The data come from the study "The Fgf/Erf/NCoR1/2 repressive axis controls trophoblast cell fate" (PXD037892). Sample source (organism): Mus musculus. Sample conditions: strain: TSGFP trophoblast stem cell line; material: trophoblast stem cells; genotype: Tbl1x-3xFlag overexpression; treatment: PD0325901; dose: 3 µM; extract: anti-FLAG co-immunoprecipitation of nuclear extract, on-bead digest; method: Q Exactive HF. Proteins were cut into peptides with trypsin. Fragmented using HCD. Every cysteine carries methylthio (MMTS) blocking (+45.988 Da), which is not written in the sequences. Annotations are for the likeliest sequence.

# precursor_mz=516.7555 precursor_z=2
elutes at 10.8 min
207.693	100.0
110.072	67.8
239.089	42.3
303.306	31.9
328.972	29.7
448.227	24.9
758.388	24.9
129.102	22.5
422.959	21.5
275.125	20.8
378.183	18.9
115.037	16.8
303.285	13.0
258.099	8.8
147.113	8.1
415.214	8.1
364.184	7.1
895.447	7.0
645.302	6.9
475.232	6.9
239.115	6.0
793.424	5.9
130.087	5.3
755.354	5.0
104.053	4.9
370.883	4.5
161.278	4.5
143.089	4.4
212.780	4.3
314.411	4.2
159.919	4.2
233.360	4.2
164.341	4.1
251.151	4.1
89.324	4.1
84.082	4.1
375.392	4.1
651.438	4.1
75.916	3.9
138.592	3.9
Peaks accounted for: Imm-K-17 (84.082), Imm-M (104.053), Imm-H (110.072), y1-18 (129.102), y1-17 (130.087), y1 (147.113), b2 (275.125), b6^2 (378.183), y3 (415.214), y7^2 (448.227), y5 (645.302), b6 (755.354), y6 (758.388), y7 (895.447)
Match: HHLTEHMK
Certainty: very high
Modifications: none
Elemental formula: C44H69N15O12S
Cleavages seen: 6 of 7
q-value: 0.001